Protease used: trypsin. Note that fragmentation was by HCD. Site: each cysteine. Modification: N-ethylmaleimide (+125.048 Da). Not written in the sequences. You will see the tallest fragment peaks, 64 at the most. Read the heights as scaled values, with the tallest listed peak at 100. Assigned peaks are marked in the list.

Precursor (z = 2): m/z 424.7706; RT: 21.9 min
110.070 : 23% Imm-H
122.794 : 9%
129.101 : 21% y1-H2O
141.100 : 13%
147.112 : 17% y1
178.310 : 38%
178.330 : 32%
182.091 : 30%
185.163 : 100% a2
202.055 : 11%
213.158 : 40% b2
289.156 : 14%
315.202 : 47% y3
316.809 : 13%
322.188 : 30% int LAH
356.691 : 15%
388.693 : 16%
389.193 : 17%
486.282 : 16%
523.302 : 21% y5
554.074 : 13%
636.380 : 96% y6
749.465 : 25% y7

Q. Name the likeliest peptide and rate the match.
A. VLLAHPAK, 0.98